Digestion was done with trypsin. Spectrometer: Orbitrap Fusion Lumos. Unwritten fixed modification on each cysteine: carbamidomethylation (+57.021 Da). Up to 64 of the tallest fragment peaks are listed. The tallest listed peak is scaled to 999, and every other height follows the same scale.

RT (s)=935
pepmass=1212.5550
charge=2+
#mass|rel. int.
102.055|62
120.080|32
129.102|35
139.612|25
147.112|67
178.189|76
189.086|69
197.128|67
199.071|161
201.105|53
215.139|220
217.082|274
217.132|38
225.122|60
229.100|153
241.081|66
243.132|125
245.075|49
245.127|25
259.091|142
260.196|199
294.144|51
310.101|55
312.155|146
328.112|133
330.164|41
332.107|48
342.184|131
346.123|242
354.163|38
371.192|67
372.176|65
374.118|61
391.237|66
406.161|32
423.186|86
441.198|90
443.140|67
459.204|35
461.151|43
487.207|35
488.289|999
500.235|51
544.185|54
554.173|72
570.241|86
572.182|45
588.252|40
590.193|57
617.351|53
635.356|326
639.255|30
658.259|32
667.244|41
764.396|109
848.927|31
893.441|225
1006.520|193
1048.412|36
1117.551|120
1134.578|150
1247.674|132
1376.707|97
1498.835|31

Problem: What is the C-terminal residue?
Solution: Lysine, written K.

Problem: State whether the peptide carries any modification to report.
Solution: No, none to report.

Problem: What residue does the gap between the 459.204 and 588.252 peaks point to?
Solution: They sit 129.048 apart, and that matches glutamate (E) (residue mass 129.043).

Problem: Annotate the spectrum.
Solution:
y1	147.11
y2	260.20
y3	391.24
y4	488.29
y5	635.36
y6	764.40
y7	893.44
y8	1006.52
y9	1134.58
y10	1247.67
y11	1376.71
b2	243.13
b3	330.16
b4	459.20
b5	588.25
y1-18	129.10
y9-17	1117.55
b2-18	225.12
b3-18	312.16
b4-18	441.20
b5-18	570.24
a1	102.06
a2	215.14
internal SE-28	189.09
internal SE-18	199.07
internal PM-28	201.11
internal SE	217.08
internal FP-28	217.13
internal PM	229.10
internal EE-18	241.08
internal ED	245.08
internal FP	245.13
internal EE	259.09
internal SEE-18	328.11
internal SED	332.11
internal PML	342.18
internal SEE	346.12
internal EEL-18	354.16
internal ELQ	371.19
internal EEL	372.18
internal EDE	374.12
internal EEF	406.16
internal ESED	461.15
internal EELQ	500.24
immonium F	120.08

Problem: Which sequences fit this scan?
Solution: ELSEESEDEELQLEEFPMLK
Probability: 99%

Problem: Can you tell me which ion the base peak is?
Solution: The ion observed at m/z 488.289 is y4. It represents the last 4 residues (PMLK), charge 1+.

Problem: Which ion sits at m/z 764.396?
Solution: Identity of m/z 764.396: y6 - the last 6 residues (EFPMLK), charge 1+.

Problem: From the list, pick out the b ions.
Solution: b2, b3, b4 and b5.